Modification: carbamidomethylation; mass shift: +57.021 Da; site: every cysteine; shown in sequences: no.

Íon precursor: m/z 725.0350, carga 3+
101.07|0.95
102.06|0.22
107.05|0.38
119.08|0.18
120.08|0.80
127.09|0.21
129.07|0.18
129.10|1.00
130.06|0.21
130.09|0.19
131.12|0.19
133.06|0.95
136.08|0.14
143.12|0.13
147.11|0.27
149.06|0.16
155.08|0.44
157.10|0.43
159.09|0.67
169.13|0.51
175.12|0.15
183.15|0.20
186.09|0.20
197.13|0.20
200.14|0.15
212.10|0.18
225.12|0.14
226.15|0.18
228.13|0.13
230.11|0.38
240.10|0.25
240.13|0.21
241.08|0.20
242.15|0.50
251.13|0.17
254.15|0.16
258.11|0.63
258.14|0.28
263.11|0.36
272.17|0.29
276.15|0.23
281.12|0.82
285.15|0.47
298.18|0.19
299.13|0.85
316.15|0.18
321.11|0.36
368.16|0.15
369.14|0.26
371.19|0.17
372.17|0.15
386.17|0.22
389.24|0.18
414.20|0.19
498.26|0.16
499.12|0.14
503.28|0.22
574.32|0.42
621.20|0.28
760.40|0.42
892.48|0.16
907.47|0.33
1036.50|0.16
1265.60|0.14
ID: (carb)-LQEQLGPVTQEFWANLEK (confidence 0.80)
Measured neutral mass: 2172.083 Da
Peaks accounted for:
ion	m/z
immonium Q	101.07
immonium E	102.06
immonium F	120.08
a1	129.10
y1-17	130.09
y1	147.11
b1	157.10
immonium W	159.09
GPV internal	254.15
y2-18	258.14
y2	276.15
b2	285.15
PVT internal	298.18
QEQ-18 internal	368.16
EQL internal	371.19
WAN internal	372.17
QEQ internal	386.17
y3	389.24
b3	414.20
y4	503.28
y5	574.32
y6	760.40
y7	907.47
y8	1036.50
y10	1265.60

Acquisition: The sample comes from Rattus norvegicus. Experimental condition: method: nanoLC-MS/MS, data-dependent acquisition, label-free. Protein digestion was performed with trypsin.